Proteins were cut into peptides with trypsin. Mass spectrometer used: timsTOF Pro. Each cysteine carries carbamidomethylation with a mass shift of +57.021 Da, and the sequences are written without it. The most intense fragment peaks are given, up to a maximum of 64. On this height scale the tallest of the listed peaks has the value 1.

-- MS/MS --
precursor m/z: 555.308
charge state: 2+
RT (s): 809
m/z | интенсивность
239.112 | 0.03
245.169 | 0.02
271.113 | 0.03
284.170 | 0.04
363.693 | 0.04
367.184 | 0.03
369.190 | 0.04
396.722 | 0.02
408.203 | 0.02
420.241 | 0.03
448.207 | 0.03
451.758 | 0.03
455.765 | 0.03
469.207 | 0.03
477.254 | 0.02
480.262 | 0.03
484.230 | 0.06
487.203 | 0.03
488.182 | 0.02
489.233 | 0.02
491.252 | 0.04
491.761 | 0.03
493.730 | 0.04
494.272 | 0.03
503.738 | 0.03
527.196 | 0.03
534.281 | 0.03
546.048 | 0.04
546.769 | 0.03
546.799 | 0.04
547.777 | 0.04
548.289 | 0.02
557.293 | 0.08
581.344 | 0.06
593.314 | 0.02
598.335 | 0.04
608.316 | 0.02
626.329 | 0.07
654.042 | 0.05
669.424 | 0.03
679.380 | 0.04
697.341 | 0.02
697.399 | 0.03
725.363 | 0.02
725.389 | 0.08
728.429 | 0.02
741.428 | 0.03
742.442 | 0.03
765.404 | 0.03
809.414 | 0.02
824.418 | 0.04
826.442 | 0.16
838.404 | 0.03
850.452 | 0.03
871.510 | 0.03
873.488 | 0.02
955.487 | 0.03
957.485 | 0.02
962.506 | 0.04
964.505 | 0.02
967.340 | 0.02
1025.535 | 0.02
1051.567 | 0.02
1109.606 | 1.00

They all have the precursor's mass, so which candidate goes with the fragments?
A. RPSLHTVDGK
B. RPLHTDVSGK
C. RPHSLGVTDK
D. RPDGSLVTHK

D fits best.

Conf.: very high
Labelled peaks: precursor+ (1109.606), b(8)+ (826.442), b(7)+ (725.389), b(6)+ (626.329), precursor-NH3++ (546.799), b(3)+ (369.190), a(6)+ (598.335), y(2)+ (284.170), y(7)+ (741.428), a(7)+ (697.399), b(6)-H2O+ (608.316), b(8)-NH3+ (809.414), y(9)++ (477.254), b(4)-H2O+ (408.203)